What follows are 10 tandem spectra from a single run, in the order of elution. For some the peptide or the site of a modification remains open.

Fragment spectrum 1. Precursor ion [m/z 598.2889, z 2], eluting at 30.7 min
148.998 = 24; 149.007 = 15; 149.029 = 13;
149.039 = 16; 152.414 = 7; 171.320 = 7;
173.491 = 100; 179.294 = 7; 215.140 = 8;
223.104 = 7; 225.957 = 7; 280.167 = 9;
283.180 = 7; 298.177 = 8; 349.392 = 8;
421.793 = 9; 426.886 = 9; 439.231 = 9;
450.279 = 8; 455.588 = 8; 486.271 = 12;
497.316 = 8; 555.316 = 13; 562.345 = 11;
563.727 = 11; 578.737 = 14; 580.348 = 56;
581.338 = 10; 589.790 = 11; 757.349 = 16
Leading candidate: LEQDRDYTR 60%
Fragment matches:
| m/z | ion |
|---|---|
| 757.349 | b(6) |
| 439.231 | y(3) |
| 215.140 | a(2) |

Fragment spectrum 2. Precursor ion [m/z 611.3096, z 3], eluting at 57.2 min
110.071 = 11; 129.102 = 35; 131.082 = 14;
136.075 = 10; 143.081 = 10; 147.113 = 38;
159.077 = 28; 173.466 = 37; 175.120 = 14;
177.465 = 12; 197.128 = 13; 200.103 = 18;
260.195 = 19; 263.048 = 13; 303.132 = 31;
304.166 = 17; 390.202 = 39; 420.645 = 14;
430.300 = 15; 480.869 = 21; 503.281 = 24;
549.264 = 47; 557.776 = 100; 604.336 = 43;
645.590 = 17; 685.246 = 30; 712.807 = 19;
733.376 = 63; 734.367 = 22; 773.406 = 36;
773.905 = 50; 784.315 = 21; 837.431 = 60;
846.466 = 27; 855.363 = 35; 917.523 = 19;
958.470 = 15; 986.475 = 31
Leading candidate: ASQSRPNSSALETLGGEK 90%
Intensity explained: 49%
Fragment matches:
| m/z | ion |
|---|---|
| 733.376 | y(7) |
| 837.431 | y(16)²⁺ |
| 773.905 | y(15)²⁺ M+1 |
| 604.336 | y(6) |
| 390.202 | y(4) |
| 147.113 | y(1) |
| 773.406 | y(15)²⁺ |
| 129.102 | y(1)-H2O |
| 986.475 | b(10) |
| 303.132 | int(SQS) |
| 159.077 | b(2) |
| 846.466 | y(8) |
| 503.281 | y(5) |
| 131.082 | a(2) |

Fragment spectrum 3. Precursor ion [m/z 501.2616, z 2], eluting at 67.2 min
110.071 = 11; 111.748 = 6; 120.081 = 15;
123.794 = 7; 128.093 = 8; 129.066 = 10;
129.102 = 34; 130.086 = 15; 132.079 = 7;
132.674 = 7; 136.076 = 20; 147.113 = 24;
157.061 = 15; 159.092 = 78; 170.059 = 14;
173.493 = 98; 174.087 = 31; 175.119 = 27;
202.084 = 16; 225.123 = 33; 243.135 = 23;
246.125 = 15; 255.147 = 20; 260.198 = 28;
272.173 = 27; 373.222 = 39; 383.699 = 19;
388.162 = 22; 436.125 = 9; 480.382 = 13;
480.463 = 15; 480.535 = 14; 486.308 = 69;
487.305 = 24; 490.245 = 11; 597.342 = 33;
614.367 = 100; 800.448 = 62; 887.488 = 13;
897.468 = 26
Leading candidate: NSWQITPR 99%
Intensity explained: 51%
Fragment matches:
| m/z | ion |
|---|---|
| 614.367 | y(5) |
| 159.092 | imm. W |
| 486.308 | y(4) |
| 800.448 | y(6) |
| 373.222 | y(3) |
| 597.342 | y(5)-NH3 |
| 174.087 | a(2) |
| 272.173 | y(2) |
| 175.119 | y(1) |
| 388.162 | b(3) |
| 255.147 | y(2)-NH3 |
| 202.084 | b(2) |
| 887.488 | y(7) |

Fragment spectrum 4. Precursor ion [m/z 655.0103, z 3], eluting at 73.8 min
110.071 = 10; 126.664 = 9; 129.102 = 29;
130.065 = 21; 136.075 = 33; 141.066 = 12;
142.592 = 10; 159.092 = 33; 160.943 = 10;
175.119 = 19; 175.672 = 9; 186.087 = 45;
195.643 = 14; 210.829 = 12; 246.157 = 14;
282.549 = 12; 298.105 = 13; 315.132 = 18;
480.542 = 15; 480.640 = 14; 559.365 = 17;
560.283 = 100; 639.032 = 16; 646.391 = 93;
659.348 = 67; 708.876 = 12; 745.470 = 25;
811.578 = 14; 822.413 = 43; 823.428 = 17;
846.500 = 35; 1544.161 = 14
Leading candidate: ANEPVKTETM(ox)TVSSLAIR 90%
Intensity explained: 33%
Fragment matches:
| m/z | ion |
|---|---|
| 646.391 | y(6) |
| 186.087 | b(2) |
| 846.500 | y(8) |
| 745.470 | y(7) |
| 175.119 | y(1) |
| 315.132 | b(3) |
| 559.365 | y(5) |
| 298.105 | b(3)-NH3 |

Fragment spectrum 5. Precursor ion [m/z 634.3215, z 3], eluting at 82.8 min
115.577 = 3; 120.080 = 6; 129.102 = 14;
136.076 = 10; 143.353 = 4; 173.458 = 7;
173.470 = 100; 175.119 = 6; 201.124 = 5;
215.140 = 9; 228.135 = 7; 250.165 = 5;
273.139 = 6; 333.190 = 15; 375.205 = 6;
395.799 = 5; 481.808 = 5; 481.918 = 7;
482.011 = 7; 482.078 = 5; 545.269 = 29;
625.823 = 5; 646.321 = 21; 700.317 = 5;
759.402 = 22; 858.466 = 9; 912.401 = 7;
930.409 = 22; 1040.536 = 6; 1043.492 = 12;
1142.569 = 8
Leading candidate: ELKAEDEDIVLTPDGTR 90%
Intensity explained: 44%
Fragment matches:
| m/z | ion |
|---|---|
| 545.269 | y(5) |
| 930.409 | b(8) |
| 759.402 | y(7) |
| 646.321 | y(6) |
| 333.190 | y(3) |
| 1043.492 | b(9) |
| 215.140 | a(2) |
| 858.466 | y(8) |
| 1142.569 | b(10) |
| 912.401 | b(8)-H2O |
| 273.139 | y(5)²⁺ |
| 175.119 | y(1) |

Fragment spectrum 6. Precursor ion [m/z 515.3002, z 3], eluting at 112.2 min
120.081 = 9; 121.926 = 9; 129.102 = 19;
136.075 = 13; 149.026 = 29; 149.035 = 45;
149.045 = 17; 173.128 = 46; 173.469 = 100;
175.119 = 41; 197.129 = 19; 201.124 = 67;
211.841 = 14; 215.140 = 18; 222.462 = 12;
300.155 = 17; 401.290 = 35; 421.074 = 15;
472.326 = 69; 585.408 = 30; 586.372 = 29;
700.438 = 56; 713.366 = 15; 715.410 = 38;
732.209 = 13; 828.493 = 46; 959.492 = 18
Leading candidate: AKVEAMTLDLALLR 90%
Intensity explained: 34%
Fragment matches:
| m/z | ion |
|---|---|
| 472.326 | y(4) |
| 700.438 | y(6) |
| 175.119 | y(1) |
| 401.290 | y(3) |
| 585.408 | y(5) |
| 959.492 | b(9) |
| 300.155 | int(VEA) |
| 713.366 | b(7)-H2O |

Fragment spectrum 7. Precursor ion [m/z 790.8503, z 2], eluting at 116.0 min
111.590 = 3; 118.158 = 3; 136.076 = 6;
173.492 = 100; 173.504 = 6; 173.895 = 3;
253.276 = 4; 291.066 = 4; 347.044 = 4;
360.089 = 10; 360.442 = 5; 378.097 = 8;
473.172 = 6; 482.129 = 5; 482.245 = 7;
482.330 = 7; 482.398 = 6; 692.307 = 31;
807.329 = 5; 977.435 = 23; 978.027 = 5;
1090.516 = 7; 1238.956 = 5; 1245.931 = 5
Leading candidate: C(cm)ESLLGLDPATC(cm)SR 90%
Intensity explained: 35%
Fragment matches:
| m/z | ion |
|---|---|
| 692.307 | y(6) |
| 977.435 | y(9) |
| 360.089 | b(3)-H2O |
| 378.097 | b(3) |
| 1090.516 | y(10) |
| 473.172 | b(4)-H2O |
| 807.329 | y(7) |
| 291.066 | b(2) |

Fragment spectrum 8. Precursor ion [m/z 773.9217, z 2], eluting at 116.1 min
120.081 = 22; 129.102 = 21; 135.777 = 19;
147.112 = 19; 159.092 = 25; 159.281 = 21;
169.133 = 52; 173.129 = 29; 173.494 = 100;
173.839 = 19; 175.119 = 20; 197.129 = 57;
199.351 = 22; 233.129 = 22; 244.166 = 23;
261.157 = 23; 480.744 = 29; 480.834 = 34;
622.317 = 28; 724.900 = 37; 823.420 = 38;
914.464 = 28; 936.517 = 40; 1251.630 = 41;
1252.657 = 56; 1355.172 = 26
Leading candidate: VPVSDLLLSYESPK 90%
Intensity explained: 34%
Fragment matches:
| m/z | ion |
|---|---|
| 197.129 | b(2) |
| 169.133 | a(2) |
| 1251.630 | y(11) |
| 936.517 | y(8) |
| 823.420 | y(7) |
| 244.166 | y(2) |
| 129.102 | y(1)-H2O |
| 147.112 | y(1) |

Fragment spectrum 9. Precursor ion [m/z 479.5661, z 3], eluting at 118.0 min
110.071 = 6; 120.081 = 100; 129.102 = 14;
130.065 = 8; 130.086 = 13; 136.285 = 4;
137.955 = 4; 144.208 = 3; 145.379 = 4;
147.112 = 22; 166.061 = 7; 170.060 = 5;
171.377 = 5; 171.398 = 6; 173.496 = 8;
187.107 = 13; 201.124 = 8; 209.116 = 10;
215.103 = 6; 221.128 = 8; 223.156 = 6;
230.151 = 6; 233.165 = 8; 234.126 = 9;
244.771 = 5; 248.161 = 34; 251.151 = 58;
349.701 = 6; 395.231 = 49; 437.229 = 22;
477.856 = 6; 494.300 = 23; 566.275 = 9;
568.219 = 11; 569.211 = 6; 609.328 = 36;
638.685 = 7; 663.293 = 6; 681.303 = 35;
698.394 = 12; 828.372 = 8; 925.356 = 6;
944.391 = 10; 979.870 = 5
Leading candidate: LHWEDFDVFTK 99%
Intensity explained: 75%
Fragment matches:
| m/z | ion |
|---|---|
| 120.081 | imm. F |
| 251.151 | b(2) |
| 395.231 | y(3) |
| 609.328 | y(5) |
| 681.303 | b(5) |
| 248.161 | y(2) |
| 494.300 | y(4) |
| 147.112 | y(1) |
| 437.229 | b(3) |
| 129.102 | y(1)-H2O |
| 187.107 | int(DV-CO) |
| 130.086 | y(1)-NH3 |
| 568.219 | int(HWED) |
| 566.275 | b(4) |
| 828.372 | b(6) |
| 230.151 | y(2)-H2O |
| 110.071 | imm. H |
| 215.103 | int(DV) |
| 223.156 | a(2) |
| 663.293 | b(5)-H2O |

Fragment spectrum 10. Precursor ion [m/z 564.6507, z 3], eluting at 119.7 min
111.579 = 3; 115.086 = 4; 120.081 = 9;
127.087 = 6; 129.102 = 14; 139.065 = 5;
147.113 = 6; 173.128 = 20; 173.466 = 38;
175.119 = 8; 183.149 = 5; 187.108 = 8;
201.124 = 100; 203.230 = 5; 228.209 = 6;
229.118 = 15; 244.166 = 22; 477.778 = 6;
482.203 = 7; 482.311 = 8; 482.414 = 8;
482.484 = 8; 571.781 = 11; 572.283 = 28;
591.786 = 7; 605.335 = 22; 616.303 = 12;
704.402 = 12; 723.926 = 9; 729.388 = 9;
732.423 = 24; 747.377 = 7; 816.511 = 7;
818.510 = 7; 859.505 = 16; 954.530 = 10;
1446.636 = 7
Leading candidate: DLGPLEIHLVPYTPK 90%
Intensity explained: 46%
Fragment matches:
| m/z | ion |
|---|---|
| 201.124 | a(2) |
| 732.423 | y(13)²⁺ |
| 244.166 | y(2) |
| 605.335 | y(5) |
| 229.118 | b(2) |
| 129.102 | y(1)-H2O |
| 704.402 | y(6) |
| 954.530 | y(8) |
| 477.778 | y(8)²⁺ |
| 147.113 | y(1) |

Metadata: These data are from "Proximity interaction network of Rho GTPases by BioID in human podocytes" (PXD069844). Taxon: Homo sapiens. Recorded for this sample: material: immortalized podocytes, streptavidin pulldown; treatment: BioID bait Rac1; genotype: nucleotide-free mutant. enzyme=trypsin. What were the spectra measured on? Orbitrap Fusion.